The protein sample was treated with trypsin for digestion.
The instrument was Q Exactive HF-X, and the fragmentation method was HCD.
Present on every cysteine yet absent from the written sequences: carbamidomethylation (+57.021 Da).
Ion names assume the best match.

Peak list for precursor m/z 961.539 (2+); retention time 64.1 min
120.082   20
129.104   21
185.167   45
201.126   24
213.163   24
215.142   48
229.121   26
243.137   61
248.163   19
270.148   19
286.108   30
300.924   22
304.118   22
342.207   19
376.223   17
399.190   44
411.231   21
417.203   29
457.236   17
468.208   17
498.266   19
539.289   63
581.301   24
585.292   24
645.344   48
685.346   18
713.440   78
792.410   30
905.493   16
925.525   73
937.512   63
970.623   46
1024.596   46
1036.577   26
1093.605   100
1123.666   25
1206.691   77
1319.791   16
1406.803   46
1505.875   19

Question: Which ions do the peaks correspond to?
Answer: 1093.605: y10, 1206.691: y11, 937.512: y8, 539.289: y4, 1406.803: y13, 185.167: IV-CO internal, 399.190: b4-H2O, 286.108: b3-H2O, 417.203: b4, 229.121: DL internal, 1036.577: y9, 201.126: SI internal, 585.292: b6-H2O, 213.163: IV internal, 304.118: b3, 129.104: y1-H2O, 1505.875: y14, 498.266: b5-H2O, 248.163: y2, 376.223: y3

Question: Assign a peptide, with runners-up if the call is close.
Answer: ESSIVSIIGVGDLIYQTK
Probability correct: 0.99
Likely interfering peptide: LEVDLDLVVPDPNLTLR/2 at m/z 961.05, with 243.137: b2, 342.207: b3, 457.236: b4, 685.346: b6, 713.440: y6, 925.525: y8, 1024.596: y9, 1123.666: y10